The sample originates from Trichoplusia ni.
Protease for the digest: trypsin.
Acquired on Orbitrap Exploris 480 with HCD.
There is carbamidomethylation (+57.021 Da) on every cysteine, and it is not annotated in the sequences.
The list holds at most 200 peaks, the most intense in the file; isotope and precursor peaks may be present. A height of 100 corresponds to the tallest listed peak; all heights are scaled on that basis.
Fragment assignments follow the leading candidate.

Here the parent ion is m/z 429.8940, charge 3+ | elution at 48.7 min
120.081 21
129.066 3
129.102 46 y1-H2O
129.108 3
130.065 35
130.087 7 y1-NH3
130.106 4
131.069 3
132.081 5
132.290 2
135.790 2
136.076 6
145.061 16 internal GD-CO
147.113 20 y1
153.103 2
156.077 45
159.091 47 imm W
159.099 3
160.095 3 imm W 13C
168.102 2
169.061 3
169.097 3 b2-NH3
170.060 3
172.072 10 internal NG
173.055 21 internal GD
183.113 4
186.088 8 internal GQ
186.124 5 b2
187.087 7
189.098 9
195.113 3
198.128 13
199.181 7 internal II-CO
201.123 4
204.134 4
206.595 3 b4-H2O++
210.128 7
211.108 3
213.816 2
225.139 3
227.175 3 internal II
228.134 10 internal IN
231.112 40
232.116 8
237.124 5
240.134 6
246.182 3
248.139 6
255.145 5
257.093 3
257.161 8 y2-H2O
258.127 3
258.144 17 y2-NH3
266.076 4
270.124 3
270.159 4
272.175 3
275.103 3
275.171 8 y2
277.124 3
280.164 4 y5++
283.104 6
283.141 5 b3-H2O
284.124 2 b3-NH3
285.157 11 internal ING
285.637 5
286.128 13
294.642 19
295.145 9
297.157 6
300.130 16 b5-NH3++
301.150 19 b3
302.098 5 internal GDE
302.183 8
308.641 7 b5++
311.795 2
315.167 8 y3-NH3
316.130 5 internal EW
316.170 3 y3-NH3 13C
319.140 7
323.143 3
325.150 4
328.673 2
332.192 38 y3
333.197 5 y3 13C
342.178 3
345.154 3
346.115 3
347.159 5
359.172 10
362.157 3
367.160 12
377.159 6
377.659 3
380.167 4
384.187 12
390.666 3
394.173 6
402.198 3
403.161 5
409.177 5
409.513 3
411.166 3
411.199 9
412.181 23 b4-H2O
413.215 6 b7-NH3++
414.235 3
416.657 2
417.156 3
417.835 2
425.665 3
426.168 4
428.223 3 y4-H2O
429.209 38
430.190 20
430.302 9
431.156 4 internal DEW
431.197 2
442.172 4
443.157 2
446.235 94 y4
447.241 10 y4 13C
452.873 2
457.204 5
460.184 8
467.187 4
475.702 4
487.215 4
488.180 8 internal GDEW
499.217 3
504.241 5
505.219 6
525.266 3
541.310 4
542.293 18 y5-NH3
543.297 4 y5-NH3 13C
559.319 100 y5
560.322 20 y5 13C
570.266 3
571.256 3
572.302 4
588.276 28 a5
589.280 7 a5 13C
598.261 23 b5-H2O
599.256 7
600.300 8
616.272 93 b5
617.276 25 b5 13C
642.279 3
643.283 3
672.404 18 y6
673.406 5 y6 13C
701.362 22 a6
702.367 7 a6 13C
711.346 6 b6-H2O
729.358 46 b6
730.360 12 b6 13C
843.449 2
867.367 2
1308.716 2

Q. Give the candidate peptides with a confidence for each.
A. KGDEWIINGQK
How sure: 0.99
Lower-ranked matches: none